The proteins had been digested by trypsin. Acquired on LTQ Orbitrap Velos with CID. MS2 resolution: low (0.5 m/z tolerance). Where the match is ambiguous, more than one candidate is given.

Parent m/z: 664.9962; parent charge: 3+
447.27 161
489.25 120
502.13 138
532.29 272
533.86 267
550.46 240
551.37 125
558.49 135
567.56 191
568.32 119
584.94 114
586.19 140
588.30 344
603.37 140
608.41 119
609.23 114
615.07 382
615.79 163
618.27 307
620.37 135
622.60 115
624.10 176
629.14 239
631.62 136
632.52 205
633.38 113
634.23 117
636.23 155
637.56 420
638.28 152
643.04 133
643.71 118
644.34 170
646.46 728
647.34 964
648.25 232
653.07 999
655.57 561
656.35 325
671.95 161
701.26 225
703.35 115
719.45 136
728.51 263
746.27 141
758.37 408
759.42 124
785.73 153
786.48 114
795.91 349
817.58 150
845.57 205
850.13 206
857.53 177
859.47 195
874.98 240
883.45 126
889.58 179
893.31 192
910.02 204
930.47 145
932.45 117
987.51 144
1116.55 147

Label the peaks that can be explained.
y5 = 588.30; y6 = 701.26; y7 = 758.37; y8 = 859.47; y9 = 930.47; y10 = 987.51; y18++ = 932.45; b7 = 746.27; b8 = 893.31; b10++ = 532.29; b12++ = 618.27; b13++ = 646.46; b14++ = 703.35; b16++ = 795.91; b17++ = 845.57; b18++ = 910.02; b5-H2O = 502.13; y7 isotope = 759.42

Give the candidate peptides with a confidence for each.
1. EM[Oxidation]GADLIM[Oxidation]IGATGLNAVER (99%)

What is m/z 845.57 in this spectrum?
For m/z 845.57, the assignment is b17++: the first 17 residues (EMGADLIMIGATGLNAV), charge 2+.

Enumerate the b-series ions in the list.
b7, b8, b10, b12, b13, b14, b16, b17 and b18.

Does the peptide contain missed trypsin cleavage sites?
Zero.

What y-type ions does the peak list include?
y5, y6, y7, y8, y9, y10 and y18.